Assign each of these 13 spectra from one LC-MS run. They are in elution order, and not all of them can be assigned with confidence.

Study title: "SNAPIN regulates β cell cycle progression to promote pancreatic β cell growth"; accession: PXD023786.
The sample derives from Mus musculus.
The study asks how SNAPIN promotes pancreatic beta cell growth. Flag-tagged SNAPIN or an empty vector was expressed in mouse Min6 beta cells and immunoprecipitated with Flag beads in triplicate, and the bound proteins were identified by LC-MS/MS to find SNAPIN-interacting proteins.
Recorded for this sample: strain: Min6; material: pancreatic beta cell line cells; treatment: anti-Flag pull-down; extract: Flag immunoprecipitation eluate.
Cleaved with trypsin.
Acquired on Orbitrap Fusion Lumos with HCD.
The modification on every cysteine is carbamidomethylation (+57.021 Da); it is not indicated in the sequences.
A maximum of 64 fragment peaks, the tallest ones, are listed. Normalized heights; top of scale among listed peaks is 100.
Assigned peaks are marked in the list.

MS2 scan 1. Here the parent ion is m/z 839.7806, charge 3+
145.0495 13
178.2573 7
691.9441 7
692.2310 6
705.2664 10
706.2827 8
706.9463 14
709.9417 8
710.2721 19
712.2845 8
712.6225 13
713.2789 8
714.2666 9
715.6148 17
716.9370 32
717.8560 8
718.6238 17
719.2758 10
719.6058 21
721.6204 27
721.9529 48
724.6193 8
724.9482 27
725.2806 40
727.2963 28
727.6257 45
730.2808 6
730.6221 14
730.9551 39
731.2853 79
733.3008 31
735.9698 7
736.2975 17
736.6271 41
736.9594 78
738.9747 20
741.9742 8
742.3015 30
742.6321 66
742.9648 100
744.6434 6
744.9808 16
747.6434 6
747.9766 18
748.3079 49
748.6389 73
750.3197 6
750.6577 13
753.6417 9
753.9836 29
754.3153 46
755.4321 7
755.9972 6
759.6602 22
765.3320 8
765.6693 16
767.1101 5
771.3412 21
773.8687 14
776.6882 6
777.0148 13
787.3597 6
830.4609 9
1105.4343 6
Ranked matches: not identified
Measured neutral mass: 2516.320 Da

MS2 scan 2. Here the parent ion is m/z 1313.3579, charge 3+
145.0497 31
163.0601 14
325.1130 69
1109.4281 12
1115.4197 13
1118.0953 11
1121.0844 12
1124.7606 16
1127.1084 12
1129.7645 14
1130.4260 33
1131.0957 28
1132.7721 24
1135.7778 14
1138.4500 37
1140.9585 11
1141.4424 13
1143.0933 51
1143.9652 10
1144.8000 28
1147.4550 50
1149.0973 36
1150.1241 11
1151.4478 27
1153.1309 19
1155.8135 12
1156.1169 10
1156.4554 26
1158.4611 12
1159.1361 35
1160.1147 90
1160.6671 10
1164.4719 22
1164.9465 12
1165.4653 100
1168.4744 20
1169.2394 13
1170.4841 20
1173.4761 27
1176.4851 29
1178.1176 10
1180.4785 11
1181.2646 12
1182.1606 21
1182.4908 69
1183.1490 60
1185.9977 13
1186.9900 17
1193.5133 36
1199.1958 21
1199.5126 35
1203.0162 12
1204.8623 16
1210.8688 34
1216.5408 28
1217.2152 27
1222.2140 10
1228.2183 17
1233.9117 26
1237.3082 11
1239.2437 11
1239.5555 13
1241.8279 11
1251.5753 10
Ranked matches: no peptide assigned
Measured neutral mass: 3937.052 Da

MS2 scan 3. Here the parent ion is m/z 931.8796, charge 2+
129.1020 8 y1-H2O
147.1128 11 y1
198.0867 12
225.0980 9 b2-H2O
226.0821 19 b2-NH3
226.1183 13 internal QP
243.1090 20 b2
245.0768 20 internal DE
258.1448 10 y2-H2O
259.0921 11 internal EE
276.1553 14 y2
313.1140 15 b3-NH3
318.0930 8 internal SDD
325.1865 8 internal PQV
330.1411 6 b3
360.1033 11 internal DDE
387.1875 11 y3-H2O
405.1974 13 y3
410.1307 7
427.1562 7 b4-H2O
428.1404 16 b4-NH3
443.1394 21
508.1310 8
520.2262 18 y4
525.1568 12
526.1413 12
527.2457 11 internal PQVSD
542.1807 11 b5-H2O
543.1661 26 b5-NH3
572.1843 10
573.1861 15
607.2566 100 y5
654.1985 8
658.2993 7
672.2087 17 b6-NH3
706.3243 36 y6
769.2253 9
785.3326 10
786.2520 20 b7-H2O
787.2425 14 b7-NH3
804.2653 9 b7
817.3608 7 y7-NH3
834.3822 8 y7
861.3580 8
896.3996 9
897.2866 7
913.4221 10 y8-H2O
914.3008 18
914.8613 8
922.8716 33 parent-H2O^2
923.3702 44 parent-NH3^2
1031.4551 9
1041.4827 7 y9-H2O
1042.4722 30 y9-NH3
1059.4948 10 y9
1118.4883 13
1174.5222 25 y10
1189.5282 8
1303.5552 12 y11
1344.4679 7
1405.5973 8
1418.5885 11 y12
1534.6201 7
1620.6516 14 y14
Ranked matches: {"QNSDDEDQPQVSDEEK": "very high, 99%"}
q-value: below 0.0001; From protein: RNA polymerase-associated protein LEO1 (Leo1, Q5XJE5); Residues: 228-243; Measured neutral mass: 1861.745 Da

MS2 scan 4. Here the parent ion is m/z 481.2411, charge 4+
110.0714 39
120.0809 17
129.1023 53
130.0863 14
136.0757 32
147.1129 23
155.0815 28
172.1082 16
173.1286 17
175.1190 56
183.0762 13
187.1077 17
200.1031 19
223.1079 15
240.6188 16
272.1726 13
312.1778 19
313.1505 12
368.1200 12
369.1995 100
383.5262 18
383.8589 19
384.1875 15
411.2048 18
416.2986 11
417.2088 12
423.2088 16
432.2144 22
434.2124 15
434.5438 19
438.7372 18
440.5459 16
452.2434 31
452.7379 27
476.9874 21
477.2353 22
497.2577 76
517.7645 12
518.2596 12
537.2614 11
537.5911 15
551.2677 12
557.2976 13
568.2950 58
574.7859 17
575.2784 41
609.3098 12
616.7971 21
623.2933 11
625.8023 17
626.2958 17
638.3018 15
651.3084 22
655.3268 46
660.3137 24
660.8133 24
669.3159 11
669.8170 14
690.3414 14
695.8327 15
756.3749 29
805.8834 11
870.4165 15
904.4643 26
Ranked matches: no reliable match
Measured neutral mass: 1920.935 Da

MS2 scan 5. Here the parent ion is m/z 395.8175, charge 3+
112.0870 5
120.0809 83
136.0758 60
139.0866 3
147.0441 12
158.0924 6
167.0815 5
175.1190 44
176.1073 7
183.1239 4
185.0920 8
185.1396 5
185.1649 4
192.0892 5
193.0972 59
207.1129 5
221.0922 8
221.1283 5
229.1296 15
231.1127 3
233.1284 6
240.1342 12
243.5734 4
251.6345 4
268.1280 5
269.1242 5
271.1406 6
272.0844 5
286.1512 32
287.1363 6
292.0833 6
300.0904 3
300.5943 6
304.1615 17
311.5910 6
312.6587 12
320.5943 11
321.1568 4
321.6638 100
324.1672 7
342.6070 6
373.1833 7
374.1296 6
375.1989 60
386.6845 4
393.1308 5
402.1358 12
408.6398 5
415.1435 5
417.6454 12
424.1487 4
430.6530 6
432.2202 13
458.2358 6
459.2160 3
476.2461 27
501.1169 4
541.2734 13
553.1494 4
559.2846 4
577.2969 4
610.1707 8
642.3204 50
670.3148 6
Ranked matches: no confident match
Measured neutral mass: 1184.431 Da

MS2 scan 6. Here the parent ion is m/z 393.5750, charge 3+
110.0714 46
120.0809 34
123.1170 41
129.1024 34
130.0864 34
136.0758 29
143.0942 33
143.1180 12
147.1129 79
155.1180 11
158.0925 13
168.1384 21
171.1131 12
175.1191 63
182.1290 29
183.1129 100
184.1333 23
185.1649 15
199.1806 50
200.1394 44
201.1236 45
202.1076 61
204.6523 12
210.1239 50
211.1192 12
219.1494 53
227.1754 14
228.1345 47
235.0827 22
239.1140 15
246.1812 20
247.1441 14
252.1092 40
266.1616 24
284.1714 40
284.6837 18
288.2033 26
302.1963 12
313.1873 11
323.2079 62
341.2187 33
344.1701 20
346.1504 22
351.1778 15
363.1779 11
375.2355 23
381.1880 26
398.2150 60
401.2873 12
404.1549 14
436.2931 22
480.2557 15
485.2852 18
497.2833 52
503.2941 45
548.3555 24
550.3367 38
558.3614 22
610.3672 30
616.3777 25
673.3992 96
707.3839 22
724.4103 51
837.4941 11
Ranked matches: unassigned
Measured neutral mass: 1177.703 Da

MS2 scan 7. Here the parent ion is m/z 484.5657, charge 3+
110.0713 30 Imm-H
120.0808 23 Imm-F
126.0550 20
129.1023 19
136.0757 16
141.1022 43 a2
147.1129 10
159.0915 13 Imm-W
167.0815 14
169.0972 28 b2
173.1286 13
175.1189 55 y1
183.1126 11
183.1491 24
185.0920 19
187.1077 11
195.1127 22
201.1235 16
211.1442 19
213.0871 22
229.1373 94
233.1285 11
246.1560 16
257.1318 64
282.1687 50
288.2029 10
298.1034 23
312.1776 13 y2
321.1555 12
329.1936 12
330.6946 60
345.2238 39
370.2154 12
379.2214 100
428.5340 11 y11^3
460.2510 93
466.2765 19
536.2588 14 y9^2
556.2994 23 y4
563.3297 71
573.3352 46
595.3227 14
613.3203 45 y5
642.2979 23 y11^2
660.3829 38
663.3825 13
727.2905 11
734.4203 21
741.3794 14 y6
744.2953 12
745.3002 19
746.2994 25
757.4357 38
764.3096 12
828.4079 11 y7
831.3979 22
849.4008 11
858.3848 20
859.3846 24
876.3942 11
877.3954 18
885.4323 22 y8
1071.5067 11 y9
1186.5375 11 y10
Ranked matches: {"PAPDWGSQGPFHR": "high, 90%"}
Measured neutral mass: 1450.675 Da

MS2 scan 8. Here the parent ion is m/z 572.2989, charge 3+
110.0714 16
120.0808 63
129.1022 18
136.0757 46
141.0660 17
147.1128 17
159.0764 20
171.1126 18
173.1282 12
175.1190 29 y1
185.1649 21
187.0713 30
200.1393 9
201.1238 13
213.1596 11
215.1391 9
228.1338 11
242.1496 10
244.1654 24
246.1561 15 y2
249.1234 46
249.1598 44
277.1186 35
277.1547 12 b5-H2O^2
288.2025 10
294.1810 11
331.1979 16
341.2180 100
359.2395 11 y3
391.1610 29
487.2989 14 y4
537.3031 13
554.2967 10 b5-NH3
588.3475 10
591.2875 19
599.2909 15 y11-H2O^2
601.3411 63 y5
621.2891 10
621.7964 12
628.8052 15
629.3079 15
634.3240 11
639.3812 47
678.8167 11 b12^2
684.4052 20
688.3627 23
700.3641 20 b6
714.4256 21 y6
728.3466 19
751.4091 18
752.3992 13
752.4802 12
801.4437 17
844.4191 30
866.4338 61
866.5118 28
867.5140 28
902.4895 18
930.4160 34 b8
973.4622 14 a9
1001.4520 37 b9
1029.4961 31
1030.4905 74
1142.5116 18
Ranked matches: {"ERLTAEDDALNQIAR": "high, 90%"}
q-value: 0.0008; From protein: Leucine rich repeat (in FLII) interacting protein 1 (Lrrfip1, A0A087WNU6); Residues: 17-31; Measured neutral mass: 1713.875 Da

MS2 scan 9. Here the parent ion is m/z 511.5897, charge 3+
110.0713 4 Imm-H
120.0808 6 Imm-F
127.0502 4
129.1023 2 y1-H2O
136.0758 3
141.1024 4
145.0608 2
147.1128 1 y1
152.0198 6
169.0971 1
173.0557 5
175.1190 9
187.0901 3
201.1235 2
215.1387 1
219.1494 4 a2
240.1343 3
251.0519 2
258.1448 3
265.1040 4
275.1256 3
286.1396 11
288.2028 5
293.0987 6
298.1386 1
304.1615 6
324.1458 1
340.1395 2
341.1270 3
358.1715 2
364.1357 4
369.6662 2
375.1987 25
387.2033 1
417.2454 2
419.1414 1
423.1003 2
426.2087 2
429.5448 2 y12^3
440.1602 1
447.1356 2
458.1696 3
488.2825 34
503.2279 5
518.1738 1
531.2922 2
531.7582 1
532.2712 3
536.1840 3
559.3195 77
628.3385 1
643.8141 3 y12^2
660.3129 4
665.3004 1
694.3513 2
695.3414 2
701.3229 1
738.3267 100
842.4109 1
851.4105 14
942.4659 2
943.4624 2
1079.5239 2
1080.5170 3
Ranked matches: {"FVPAEMGMHTVSVK": "very low, 30%"}
Measured neutral mass: 1531.747 Da

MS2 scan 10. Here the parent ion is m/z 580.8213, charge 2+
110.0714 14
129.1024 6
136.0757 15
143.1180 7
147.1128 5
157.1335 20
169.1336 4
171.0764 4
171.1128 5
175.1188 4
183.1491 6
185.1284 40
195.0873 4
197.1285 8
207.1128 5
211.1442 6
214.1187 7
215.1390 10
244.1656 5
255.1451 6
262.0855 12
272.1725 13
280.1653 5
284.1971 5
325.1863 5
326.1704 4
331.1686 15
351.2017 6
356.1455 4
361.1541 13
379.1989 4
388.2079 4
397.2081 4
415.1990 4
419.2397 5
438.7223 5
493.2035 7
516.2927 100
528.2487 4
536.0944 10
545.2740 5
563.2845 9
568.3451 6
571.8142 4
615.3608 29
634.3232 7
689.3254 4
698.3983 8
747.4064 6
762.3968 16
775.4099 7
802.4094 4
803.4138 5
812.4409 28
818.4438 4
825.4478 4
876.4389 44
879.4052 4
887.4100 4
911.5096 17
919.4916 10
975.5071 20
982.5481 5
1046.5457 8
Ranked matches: unidentified
Measured neutral mass: 1159.628 Da

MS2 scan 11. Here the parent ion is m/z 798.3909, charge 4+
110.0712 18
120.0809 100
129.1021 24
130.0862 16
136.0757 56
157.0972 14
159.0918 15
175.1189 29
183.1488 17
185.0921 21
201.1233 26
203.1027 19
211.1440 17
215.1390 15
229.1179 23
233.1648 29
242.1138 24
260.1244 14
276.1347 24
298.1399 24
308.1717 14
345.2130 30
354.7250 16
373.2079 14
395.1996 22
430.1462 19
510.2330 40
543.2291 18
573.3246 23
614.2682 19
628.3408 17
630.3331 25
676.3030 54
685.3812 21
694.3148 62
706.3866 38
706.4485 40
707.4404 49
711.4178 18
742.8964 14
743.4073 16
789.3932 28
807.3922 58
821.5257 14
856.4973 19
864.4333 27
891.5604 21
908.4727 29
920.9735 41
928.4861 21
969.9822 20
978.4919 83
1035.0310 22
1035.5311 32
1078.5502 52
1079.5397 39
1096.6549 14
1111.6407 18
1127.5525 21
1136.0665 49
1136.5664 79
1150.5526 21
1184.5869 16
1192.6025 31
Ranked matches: no confident match
Measured neutral mass: 3189.534 Da

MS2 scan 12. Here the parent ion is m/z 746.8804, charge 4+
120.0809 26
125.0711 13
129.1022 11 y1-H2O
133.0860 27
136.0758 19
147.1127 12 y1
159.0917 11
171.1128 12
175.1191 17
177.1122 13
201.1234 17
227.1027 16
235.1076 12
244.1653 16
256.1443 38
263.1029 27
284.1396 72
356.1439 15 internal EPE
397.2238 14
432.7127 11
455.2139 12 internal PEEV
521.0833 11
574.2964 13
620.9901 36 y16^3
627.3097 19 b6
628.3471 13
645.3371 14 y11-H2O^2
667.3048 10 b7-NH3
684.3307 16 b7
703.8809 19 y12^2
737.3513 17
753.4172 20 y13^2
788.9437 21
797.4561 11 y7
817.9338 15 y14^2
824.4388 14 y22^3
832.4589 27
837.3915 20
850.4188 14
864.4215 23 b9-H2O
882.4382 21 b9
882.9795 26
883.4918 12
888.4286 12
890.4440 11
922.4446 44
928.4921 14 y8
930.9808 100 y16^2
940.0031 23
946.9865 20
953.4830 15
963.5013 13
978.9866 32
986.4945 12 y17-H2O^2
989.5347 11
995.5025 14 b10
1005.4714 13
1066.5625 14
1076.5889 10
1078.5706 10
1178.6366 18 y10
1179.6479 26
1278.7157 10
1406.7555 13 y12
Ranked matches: {"NPSTNLGPTLEPEEVVEHLMHGILTEK": "very high, 99%"}
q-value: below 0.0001; From protein: Estradiol 17-beta-dehydrogenase 11 (Hsd17b11, Q9EQ06); Residues: 228-254; Measured neutral mass: 2983.492 Da

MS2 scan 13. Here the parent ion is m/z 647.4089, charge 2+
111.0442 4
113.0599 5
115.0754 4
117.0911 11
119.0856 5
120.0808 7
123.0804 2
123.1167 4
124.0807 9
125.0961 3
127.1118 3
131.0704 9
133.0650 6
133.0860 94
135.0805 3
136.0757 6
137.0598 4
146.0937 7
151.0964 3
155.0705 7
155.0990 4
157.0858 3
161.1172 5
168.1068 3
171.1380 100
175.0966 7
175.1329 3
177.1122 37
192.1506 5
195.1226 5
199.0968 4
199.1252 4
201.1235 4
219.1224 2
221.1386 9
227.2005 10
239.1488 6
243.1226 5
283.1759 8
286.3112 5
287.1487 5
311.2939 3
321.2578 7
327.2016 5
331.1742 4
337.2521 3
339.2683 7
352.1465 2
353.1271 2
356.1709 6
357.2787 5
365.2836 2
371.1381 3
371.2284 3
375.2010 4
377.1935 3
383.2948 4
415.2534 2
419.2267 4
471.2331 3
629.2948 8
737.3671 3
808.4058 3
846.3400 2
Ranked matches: unassigned
Measured neutral mass: 1292.803 Da